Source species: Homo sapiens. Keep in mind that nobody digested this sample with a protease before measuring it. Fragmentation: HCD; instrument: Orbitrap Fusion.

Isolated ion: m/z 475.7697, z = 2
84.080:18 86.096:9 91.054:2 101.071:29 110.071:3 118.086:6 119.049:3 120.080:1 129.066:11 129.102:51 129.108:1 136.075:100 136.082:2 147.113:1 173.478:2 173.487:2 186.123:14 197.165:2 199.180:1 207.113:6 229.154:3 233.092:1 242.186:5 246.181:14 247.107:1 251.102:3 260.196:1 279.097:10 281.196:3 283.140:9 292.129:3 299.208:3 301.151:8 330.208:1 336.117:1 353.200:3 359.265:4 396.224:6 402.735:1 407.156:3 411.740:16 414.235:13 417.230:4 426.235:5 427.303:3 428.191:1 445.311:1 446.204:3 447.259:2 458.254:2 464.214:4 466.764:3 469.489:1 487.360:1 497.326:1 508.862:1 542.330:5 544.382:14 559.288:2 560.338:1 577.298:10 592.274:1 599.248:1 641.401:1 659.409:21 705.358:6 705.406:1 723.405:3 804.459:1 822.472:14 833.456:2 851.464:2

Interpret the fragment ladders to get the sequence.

With m/z 475.7697 and charge 2+, the precursor has a neutral mass of 949.525 Da.

y fragments, read from the C-terminus, starting with one water and one proton (19.018):
y1 118.086: +99.068 = V
y2 246.181: +128.095 = K
y3 359.265: +113.084 = L/I
y4 487.360: +128.095 = K
y5 544.382: +57.022 = G
y6 659.409: +115.027 = D
y7 822.472: +163.063 = Y
Subtract the last y ion from the whole peptide (MH+): 128.06 = a gap that could be Q, or A + G

Series: b; read from: N-terminus; start: a proton (1.007):
b(n) 129.066: +128.059 = a gap that could be Q, or A + G
b(n) 292.129: +163.063 = Y
b(n) 407.156: +115.027 = D
b(n) 592.274: +185.118 = a gap that could be G + K
b(n) 705.358: +113.084 = L/I
b(n) 833.456: +128.098 = K
Gap between the last b ion and the whole peptide (MH+, less water): 99.07 = V

Together the steps give [128.059]YDGKLKV, with each open stretch written as its mass. Read L as L or I.

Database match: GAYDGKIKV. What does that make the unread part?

- GA: calculated 128.059, observed 128.059
Total: 949.523 Da calculated, 949.525 Da from the precursor.

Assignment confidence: 0.99
What each peak is:
y1: 118.086
y2: 246.181
y3: 359.265
y4: 487.360
y5: 544.382
y6: 659.409
y6^2+: 330.208
y7: 822.472
y7^2+: 411.740
y8^2+: 447.259
b2: 129.066
b3: 292.129
b4: 407.156
b6: 592.274
b7: 705.358
b8: 833.456
b8^2+: 417.230
y2-NH3: 229.154
y6-H2O: 641.401
y7-H2O: 804.459
y7-H2O^2+: 402.735
a2: 101.071
parent-H2O^2+: 466.764
int GK: 186.123
int KI: 242.186
int YD-CO: 251.102
int YD: 279.097
int GKI: 299.208
int DGK: 301.151
int YDG: 336.117
int DGKI: 414.235
int GKIK: 427.303
int YDGK: 464.214
immonium K-NH3: 84.080
immonium L/I: 86.096
immonium Y: 136.075